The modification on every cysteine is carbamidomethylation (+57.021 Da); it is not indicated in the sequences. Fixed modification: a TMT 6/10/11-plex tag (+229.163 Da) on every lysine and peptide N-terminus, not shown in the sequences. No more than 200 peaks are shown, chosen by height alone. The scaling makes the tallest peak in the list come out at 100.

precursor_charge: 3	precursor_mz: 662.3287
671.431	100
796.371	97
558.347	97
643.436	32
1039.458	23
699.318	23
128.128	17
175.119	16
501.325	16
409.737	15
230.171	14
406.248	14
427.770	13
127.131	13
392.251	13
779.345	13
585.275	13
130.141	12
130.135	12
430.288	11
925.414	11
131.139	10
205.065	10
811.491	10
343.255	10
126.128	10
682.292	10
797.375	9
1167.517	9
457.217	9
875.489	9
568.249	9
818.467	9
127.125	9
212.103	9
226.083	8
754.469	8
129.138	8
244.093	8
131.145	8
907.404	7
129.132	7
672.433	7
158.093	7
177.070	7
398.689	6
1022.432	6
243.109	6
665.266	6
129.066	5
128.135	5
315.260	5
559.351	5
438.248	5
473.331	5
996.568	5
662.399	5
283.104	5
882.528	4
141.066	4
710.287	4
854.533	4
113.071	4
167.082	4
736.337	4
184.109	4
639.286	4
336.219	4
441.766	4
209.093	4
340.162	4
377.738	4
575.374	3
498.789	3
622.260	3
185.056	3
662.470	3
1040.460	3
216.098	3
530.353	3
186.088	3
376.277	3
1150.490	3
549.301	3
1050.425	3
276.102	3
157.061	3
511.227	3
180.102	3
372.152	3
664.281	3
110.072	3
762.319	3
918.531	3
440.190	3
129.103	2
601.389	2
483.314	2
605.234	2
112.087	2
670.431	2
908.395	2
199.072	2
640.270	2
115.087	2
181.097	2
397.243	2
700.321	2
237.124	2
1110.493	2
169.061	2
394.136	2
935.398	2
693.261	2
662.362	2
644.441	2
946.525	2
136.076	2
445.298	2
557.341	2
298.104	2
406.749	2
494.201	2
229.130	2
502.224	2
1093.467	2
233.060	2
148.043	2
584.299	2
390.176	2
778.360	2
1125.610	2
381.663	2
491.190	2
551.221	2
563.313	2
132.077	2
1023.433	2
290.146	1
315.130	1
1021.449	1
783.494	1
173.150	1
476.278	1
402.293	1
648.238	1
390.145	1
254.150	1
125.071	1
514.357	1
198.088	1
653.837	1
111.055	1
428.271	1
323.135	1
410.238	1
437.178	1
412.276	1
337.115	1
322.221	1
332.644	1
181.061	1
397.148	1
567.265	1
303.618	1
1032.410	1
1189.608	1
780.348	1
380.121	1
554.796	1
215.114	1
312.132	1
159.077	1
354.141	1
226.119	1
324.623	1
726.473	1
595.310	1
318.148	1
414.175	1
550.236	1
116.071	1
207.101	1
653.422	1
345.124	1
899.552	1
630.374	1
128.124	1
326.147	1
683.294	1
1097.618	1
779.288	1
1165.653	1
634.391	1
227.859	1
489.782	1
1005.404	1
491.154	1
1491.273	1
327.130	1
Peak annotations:
ion	m/z
immonium R-NH3	112.087
reporter	126.128
reporter	127.125
reporter	127.131
reporter	128.124
reporter	128.128
reporter	128.135
internal-AG	129.066
reporter	129.132
reporter	129.138
reporter	130.135
reporter	130.141
reporter	131.139
reporter	131.145
internal-SA-H2O	141.066
y1-NH3	158.093
internal-SA	159.077
y1	175.119
internal-M(ox)G-CO	177.070
internal-PN-CO	184.109
internal-AN	186.088
internal-QD(-h2o)-CO	198.088
internal-M(ox)G	205.065
internal-PN	212.103
internal-NQ-CO	215.114
internal-SAG	216.098
internal-QD(-h2o)	226.083
tag ion	230.171
internal-NQ	243.109
internal-NE	244.093
internal-M(ox)GA	276.102
internal-QD(-h2o)G	283.104
internal-ANE	315.130
a1	315.260
internal-GLM(ox)	318.148
internal-PNQ	340.162
b1	343.255
internal-GANE	372.152
internal-M(ox)GAN	390.145
y7-NH3++	390.176
internal-NQD(-h2o)G	397.148
y7++	398.689
a2	402.293
b2-H2O	412.276
b2	430.288
internal-PNQD(-h2o)	437.178
y4-NH3	440.190
y4	457.217
a3	473.331
b3-H2O	483.314
internal-PNQD(-h2o)G	494.201
b3	501.325
y9-H2O++	511.227
a4	530.353
b4	558.347
b4 isotope	559.351
y5-H2O	567.265
y5-NH3	568.249
y5	585.275
internal-PNQD(-h2o)GQ	622.260
a5	643.436
a5 isotope	644.441
b5-H2O	653.422
b5	671.431
b5 isotope	672.433
y6-NH3	682.292
y6-NH3 isotope	683.294
y6	699.318
y6 isotope	700.321
b6-CH4SO	754.469
y7-NH3	779.345
y7-NH3 isotope	780.348
y7	796.371
y7 isotope	797.375
b7-CH4SO	811.491
b6	818.467
b7	875.489
b8-CH4SO	882.528
y8-H2O	907.404
y8-NH3	908.395
a8	918.531
y8	925.414
b8	946.525
b9-CH4SO	996.568
y9-H2O	1021.449
y9-NH3	1022.432
y9-NH3 isotope	1023.433
y9	1039.458
y9 isotope	1040.460
y10-NH3	1093.467
y10	1110.493
b10-CH4SO	1125.610
y11-NH3	1150.490
y11	1167.517
b10	1189.608
First choice: LSAGLM(ox)GANEPNQD(-h2o)GQR
Estimated confidence: good, 85%
Not ruled out: nothing close
Elemental formula: C78[13C]4H134N25[15N]O29S
Error: +0.4 ppm
Matched intensity: 77%
Neutral mass: 1983.964 Da
Stretches of unproven order: D14-Q16

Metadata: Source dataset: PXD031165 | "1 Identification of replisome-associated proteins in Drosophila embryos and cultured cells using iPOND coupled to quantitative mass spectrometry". organism=Drosophila melanogaster. The sample: extract: iPOND streptavidin pull-down of EdU-labelled nascent chromatin; multiplexed conditions: EdU pulse and thymidine chase replicates. Proteins were digested with trypsin. Peptides were fragmented with HCD.